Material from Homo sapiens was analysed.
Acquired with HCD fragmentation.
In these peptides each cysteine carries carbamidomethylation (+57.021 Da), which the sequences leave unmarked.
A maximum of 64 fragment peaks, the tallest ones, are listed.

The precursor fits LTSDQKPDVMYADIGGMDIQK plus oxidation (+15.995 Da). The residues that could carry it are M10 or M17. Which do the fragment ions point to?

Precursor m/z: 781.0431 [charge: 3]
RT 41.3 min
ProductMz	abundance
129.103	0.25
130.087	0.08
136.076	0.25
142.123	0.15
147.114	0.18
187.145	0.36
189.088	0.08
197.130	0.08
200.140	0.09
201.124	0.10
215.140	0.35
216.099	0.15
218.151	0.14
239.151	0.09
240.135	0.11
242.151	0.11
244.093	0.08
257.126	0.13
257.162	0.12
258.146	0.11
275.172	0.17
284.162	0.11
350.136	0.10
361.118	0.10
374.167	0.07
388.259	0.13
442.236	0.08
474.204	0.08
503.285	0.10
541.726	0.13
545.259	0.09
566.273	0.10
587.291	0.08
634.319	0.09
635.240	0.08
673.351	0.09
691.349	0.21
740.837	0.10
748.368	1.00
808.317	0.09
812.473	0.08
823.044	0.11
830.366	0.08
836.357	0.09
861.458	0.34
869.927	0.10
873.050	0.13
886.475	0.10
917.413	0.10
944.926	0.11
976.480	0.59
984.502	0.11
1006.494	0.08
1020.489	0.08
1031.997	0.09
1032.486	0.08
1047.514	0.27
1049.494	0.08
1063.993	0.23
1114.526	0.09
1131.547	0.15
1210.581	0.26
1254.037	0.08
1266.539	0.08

Ion(s) y7 at 748.368, y8 at 861.458 and y9 at 976.480: match for M10, no match for M17. Modification site M10, peptide LTSDQKPDVM(+15.99)YADIGGMDIQK.

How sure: 99%
Peak labels:
m/z 147.114: y1
m/z 275.172: y2
m/z 388.259: y3
m/z 503.285: y4
m/z 634.319: y5
m/z 691.349: y6
m/z 748.368: y7
m/z 861.458: y8
m/z 976.480: y9
m/z 1047.514: y10
m/z 1210.581: y11
m/z 1063.993: y19(2+)
m/z 1114.526: y20(2+)
m/z 215.140: b2
m/z 545.259: b5
m/z 673.351: b6
m/z 984.502: b9
m/z 1131.547: b10
m/z 566.273: b10(2+)
m/z 740.837: b13(2+)
m/z 129.103: y1-18
m/z 130.087: y1-17
m/z 257.162: y2-18
m/z 258.146: y2-17
m/z 1031.997: y19-64(2+)
m/z 197.130: b2-18
m/z 284.162: b3-18
m/z 187.145: a2
m/z 189.088: int. TS
m/z 216.099: int. DQ-28
m/z 242.151: int. IQ
m/z 244.093: int. DQ
m/z 350.136: int. YAD
m/z 361.118: int. GGMD
m/z 136.076: imm. Y